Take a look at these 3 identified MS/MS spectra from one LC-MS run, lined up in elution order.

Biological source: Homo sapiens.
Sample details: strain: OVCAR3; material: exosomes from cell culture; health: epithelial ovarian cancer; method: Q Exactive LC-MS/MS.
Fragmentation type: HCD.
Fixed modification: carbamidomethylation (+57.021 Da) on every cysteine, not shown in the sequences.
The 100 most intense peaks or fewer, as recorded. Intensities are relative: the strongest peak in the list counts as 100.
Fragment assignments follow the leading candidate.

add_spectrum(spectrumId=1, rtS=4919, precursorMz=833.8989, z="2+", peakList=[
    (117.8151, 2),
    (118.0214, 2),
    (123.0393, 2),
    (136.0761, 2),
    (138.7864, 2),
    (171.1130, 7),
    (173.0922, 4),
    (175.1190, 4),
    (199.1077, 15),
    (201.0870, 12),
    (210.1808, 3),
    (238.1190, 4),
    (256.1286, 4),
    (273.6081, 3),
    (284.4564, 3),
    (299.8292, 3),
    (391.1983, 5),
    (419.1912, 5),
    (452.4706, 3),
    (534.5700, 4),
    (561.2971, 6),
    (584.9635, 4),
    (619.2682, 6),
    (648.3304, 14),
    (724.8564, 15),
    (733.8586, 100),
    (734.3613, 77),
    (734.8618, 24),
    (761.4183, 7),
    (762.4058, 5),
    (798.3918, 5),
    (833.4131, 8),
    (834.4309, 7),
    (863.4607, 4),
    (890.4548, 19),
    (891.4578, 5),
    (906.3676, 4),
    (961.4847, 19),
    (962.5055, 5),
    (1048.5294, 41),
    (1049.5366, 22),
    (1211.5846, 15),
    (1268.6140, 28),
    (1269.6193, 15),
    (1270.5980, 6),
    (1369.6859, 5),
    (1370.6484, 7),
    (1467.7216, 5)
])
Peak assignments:
733.8586,y14^2+
734.3613,y14^2+ M+1
1048.5294,y10
1268.6140,y12
734.8618,y14^2+ M+2
1049.5366,y10 M+1
890.4548,y8
961.4847,y9
724.8564,y14-H2O^2+
1211.5846,y11
199.1077,int. PT
1269.6193,y12 M+1
648.3304,y6
201.0870,b2
171.1130,int. GI
761.4183,y7
561.2971,y5
619.2682,b6
1369.6859,y13
419.1912,int. PTGY
891.4578,y8 M+1
798.3918,y15^2+
256.1286,int. PTG
906.3676,b9
175.1190,y1
173.0922,a2
238.1190,int. PTG-H2O
136.0761,Imm-Y
Top hit: AEPTGYSAELSSEGIR (99%)
Elemental formula: C70H111N19O28 | Source protein: Ezrin (EZR, P15311)

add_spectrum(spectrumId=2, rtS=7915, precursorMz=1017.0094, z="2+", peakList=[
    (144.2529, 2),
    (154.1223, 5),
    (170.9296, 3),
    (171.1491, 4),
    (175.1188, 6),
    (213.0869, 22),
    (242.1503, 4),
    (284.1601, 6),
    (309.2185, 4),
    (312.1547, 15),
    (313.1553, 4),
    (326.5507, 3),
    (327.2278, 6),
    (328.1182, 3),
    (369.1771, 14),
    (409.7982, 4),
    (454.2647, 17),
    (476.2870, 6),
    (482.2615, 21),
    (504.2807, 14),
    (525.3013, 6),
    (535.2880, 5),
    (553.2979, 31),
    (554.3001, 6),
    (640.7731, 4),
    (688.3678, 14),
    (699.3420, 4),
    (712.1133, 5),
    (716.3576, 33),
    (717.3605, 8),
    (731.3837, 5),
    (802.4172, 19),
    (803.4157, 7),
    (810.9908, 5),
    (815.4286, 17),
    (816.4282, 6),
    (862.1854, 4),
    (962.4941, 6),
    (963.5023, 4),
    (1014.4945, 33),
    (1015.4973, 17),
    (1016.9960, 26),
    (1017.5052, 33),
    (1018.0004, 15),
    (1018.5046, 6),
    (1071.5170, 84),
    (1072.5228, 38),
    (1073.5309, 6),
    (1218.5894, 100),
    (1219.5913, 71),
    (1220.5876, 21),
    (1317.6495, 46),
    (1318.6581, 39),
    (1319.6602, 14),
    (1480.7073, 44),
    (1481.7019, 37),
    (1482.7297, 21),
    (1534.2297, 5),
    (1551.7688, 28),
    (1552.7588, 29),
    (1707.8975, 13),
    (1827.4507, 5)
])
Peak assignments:
1218.5894,y12
1071.5170,y11
1219.5913,y12 M+1
1317.6495,y13
1480.7073,y14
1318.6581,y13 M+1
1072.5228,y11 M+1
1481.7019,y14 M+1
716.3576,b7
1014.4945,y10
553.2979,b6
1552.7588,y15 M+1
1551.7688,y15
213.0869,b2
482.2615,b5
1220.5876,y12 M+2
802.4172,y8
454.2647,a5
815.4286,b8
1015.4973,y10 M+1
312.1547,b3
369.1771,b4
1319.6602,y13 M+2
688.3678,a7
717.3605,b7 M+1
803.4157,y8 M+1
525.3013,a6
1073.5309,y11 M+2
284.1601,a3
175.1188,y1
816.4282,b8 M+1
554.3001,b6 M+1
962.4941,b9
535.2880,b6-H2O
731.3837,y7
963.5023,b9 M+1
313.1553,b3 M+1
242.1503,int. GLA
Top hit: PDVGLAYVFGPDANSGQVAR (99%)
Elemental formula: C90H137N25O29 | Source protein: Collagen alpha-1(XVIII) chain (COL18A1, P39060)

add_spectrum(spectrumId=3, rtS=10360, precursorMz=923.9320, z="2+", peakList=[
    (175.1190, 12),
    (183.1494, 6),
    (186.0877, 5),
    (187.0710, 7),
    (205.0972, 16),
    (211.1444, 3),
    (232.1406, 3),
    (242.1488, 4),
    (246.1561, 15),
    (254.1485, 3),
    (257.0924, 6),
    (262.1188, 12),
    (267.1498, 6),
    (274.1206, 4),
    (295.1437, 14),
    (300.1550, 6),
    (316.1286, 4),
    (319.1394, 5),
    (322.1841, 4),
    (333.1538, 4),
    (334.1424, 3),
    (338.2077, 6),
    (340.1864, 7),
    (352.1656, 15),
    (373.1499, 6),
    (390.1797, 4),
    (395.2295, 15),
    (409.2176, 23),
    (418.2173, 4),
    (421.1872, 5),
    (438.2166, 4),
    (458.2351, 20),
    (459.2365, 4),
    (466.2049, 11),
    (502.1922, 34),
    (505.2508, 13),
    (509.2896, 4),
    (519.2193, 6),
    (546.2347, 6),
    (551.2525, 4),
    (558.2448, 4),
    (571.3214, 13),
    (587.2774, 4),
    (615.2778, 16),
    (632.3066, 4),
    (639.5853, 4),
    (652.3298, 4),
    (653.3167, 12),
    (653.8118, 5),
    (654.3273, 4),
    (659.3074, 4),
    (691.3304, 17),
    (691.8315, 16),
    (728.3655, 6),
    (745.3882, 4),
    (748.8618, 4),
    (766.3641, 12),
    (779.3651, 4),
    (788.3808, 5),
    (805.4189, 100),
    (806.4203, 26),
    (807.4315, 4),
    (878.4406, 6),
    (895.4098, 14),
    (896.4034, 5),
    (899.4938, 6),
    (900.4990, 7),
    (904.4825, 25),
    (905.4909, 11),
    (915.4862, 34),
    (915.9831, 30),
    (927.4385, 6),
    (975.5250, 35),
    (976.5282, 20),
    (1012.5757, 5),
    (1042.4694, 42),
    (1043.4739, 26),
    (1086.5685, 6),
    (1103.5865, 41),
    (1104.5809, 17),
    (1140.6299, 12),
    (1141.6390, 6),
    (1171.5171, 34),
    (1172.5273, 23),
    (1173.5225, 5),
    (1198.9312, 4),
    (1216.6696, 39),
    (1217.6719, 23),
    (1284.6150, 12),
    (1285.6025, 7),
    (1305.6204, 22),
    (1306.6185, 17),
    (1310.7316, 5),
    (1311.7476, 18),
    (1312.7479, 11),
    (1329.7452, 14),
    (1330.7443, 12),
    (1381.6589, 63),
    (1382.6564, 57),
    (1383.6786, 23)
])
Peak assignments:
1381.6589,y11
1382.6564,y11 M+1
1042.4694,y8
1171.5171,y9
1043.4739,y8 M+1
1172.5273,y9 M+1
691.3304,y11^2+
205.0972,b2
691.8315,y11^2+ M+1
352.1656,b3
895.4098,y7
505.2508,y4
1284.6150,y10
766.3641,y6
466.2049,b4
340.1864,int. PLE
546.2347,b5-NH3
319.1394,int. GFN
1173.5225,y9 M+2
421.1872,int. FSW
652.3298,y5
438.2166,a4
418.2173,y3
659.3074,b6-NH3
232.1406,y2
Top hit: FGFNPLEFENFSWRG (99%)
Elemental formula: C89H115N21O23 | Source protein: Laminin subunit alpha-5 (LAMA5, O15230)